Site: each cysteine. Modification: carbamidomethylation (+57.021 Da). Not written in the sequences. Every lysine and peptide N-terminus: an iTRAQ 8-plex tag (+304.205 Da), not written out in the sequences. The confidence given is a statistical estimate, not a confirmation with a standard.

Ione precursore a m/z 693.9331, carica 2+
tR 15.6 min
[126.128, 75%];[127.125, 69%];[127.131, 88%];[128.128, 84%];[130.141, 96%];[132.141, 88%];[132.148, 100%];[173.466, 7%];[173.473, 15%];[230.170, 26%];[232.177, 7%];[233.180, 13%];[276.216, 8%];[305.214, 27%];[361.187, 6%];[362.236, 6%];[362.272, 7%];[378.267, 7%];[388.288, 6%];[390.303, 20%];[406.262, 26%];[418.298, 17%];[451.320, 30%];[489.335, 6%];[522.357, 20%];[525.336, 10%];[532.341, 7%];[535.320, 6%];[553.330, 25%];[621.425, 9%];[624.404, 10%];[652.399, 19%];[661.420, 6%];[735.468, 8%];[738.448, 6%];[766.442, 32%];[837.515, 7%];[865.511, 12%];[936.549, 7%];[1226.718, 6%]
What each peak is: 305.214 (whole tag); 361.187 (int FVN); 378.267 (a1); 406.262 (b1); 451.320 (y1); 522.357 (y2); 525.336 (a2); 535.320 (b2-H2O); 553.330 (b2); 621.425 (y3); 624.404 (a3); 652.399 (b3); 735.468 (y4); 738.448 (a4); 766.442 (b4); 837.515 (a5); 865.511 (b5); 936.549 (b6)
Proposed peptide: TFVNVAK
Confidence in the match: 99%
Also possible: none
PTMs: only the fixed ones
Formula: C50[13C]14H107N15[15N]2O16
Calculated monoisotopic mass: 1385.8492 Da
Precursor error: +1.8 ppm
Bond coverage: 6 of 6
Organism: Saccharomyces cerevisiae
Order not shown by the fragments: none

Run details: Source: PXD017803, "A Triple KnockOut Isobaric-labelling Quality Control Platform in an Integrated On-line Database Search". Sample species: Saccharomyces cerevisiae. Proteolytic enzyme: trypsin. The fragmentation method was HCD.